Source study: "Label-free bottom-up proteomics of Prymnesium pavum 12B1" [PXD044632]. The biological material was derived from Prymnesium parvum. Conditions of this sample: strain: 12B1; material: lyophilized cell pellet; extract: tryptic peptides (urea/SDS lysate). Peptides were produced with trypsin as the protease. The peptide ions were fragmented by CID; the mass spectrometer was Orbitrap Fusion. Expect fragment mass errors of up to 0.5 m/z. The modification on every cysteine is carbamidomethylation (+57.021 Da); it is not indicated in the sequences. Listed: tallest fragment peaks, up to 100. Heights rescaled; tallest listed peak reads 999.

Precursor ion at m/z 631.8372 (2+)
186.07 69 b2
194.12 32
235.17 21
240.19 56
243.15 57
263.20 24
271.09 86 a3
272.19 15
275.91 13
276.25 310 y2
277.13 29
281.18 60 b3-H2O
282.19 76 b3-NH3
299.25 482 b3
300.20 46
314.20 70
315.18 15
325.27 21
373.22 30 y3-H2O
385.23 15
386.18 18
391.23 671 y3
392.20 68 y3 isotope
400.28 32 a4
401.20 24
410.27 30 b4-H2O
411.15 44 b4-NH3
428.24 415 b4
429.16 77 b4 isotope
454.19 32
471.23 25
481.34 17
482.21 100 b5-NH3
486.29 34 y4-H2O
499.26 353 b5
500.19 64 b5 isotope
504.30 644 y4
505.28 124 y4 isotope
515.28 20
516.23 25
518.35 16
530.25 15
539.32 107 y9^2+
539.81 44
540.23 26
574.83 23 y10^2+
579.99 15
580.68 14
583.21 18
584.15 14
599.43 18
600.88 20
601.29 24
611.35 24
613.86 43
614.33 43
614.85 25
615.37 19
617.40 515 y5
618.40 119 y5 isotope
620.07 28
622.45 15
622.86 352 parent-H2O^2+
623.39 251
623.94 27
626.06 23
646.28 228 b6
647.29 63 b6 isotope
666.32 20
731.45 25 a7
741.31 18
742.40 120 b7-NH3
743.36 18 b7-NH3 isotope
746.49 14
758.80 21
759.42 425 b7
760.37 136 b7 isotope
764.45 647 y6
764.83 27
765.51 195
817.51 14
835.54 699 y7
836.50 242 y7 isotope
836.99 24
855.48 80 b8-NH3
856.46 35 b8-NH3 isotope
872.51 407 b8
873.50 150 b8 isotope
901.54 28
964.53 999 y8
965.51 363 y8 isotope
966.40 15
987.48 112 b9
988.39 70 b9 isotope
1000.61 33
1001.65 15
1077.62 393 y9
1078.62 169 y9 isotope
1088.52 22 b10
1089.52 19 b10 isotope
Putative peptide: NALEAFIIDTR, probability 0.99
Molecular formula: C56H91N15O18 | Calculated monoisotopic mass: 1261.6667 Da | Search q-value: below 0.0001 | Protein: Uncharacterized protein (AB1Y20_016997, A0AB34I833) | Protein's organism: Prymnesium parvum